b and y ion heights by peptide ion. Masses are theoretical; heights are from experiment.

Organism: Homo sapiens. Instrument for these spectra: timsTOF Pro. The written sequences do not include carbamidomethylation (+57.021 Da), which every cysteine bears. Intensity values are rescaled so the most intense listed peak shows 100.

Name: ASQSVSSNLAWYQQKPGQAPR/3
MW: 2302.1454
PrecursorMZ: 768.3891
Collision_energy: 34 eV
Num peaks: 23
343.209 46 y3
374.167 100 b4
473.235 68 b5
505.281 89 y9^2
586.812 70 y10^2
625.342 67 y6
679.852 34 y11^2
715.370 45 y12^2
753.437 43 y7
761.342 50 b8
771.912 63 y13^2
828.934 45 y14^2
872.450 41 y15^2
881.495 28 y8
915.966 48 y16^2
916.950 77 b17^2
965.500 56 y17^2
1009.016 51 y18^2
1009.554 63 y9
1073.045 76 y19^2
1172.617 43 y10
1422.665 42 b13
1429.734 31 y12

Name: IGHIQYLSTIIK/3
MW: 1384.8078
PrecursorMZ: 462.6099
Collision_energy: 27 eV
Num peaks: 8
260.197 100 y2
308.172 52 b3
549.314 8 b5
561.361 45 y5
674.445 74 y6
712.378 62 b6
825.462 55 b7
837.508 35 y7

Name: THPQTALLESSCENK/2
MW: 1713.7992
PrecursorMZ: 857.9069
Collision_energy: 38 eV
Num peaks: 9
239.114 86 b2
390.198 54 y3
464.225 87 b4
565.273 74 b5
853.336 93 y7
966.420 46 y8
991.521 100 b9
1379.647 44 y12
1476.700 70 y13

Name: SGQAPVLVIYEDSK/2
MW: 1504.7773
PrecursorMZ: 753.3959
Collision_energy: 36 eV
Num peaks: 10
273.119 68 b3
344.156 76 b4
641.278 53 y5
653.362 100 b7
752.430 36 b8
754.362 60 y6
853.430 58 y7
966.514 45 y8
1162.635 38 y10
1233.672 34 y11

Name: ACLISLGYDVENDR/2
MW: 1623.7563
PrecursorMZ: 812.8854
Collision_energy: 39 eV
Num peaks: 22
232.075 21 b2
290.146 5 y2
345.159 14 b3
404.189 6 y3
458.243 11 b4
533.231 8 y4
545.275 10 b5
632.300 18 y5
658.359 13 b6
715.381 4 b7
747.327 15 y6
878.444 7 b8
910.390 21 y7
967.412 100 y8
993.471 6 b9
1080.496 27 y9
1092.539 6 b10
1167.528 68 y10
1221.582 4 b11
1280.612 16 y11
1393.696 5 y12
1553.726 2 y13

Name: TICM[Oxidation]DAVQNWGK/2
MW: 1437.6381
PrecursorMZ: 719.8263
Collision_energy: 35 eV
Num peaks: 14
375.170 75 b3
390.214 60 y3
504.257 39 y4
522.205 52 b4
632.315 90 y5
637.232 48 b5
708.269 39 b6
731.383 23 y6
802.421 100 y7
807.338 60 b7
917.448 56 y8
935.396 44 b8
1064.483 19 y9
1224.514 39 y10

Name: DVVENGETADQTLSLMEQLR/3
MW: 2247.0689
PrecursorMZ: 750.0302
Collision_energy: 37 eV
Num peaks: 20
215.103 28 b2
288.203 53 y2
314.171 48 b3
416.262 87 y3
443.214 100 b4
545.304 77 y4
557.257 78 b5
614.278 36 b6
676.345 87 y5
743.321 48 b7
789.429 90 y6
844.368 64 b8
876.461 48 y7
915.405 79 b9
989.545 93 y8
1030.432 40 b10
1090.593 28 y9
1158.491 40 b11
1333.678 96 y11
1404.715 65 y12

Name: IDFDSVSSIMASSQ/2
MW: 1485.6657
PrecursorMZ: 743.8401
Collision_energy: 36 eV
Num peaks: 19
234.108 100 y2
321.140 32 y3
376.187 20 b3
392.178 54 y4
491.214 27 b4
523.218 78 y5
578.246 34 b5
636.302 69 y6
677.314 29 b6
723.334 10 y7
764.346 31 b7
810.366 23 y8
851.378 15 b8
909.435 18 y9
964.462 58 b9
996.467 16 y10
1095.503 17 b10
1166.540 9 b11
1258.562 23 y12